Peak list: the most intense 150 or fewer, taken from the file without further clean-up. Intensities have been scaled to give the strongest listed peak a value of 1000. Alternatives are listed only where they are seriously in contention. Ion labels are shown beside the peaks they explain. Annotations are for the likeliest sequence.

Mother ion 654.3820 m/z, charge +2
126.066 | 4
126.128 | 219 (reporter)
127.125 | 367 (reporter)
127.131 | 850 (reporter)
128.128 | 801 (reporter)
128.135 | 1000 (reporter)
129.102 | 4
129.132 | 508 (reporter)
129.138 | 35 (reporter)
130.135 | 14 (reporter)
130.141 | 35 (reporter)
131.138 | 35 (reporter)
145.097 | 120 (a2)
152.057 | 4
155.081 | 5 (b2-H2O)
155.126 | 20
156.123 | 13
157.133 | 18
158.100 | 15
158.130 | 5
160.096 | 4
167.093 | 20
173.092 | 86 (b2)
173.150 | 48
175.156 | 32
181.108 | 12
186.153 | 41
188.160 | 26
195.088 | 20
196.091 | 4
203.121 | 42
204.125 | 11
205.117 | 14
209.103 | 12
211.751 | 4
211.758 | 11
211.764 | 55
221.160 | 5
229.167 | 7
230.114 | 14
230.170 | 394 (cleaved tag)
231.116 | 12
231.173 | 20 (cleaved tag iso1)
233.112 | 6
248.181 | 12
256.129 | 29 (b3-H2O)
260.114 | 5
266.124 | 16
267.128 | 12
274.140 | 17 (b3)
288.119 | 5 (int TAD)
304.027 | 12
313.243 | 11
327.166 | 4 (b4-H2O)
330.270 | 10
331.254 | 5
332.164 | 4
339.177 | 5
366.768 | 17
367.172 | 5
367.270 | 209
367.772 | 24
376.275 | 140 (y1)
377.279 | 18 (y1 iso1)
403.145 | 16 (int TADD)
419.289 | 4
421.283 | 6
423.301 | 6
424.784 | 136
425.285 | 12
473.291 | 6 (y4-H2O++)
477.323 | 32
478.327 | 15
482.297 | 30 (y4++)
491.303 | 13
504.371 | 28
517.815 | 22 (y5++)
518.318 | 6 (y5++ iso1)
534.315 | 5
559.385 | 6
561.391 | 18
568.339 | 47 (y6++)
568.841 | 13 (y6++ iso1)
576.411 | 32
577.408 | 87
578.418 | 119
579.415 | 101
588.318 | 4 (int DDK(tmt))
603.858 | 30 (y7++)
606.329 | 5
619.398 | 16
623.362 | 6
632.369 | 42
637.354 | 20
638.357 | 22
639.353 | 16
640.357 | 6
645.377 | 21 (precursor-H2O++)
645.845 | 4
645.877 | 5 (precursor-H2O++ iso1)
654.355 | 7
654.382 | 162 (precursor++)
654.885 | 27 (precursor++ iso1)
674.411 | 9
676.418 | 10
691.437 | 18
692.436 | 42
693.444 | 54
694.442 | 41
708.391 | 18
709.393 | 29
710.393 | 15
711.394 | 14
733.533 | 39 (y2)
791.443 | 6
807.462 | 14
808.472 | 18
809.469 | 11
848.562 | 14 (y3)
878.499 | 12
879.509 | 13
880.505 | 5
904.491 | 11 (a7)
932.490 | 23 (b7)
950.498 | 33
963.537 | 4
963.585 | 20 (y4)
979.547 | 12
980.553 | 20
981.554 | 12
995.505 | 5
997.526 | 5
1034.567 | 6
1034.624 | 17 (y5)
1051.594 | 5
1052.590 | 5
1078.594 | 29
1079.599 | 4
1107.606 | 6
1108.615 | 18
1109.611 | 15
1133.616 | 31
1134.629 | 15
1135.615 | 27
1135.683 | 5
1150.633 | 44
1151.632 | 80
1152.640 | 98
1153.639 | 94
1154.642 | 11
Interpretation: TATADDK(tmt)K(tmt) - near certain
Mods: a TMT 6/10/11-plex tag on K7 and a TMT 6/10/11-plex tag on K8 | Formula: C50[13C]8H100N12[15N]2O19 | Matched intensity: 68% | Bond coverage: 7 of 7 | Precursor neutral mass: 1306.749 Da

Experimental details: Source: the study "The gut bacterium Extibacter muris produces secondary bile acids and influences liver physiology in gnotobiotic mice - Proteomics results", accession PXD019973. Origin (species): Mus musculus. The sample: material: liver. Enzyme: trypsin. Note that the instrument was Q Exactive HF.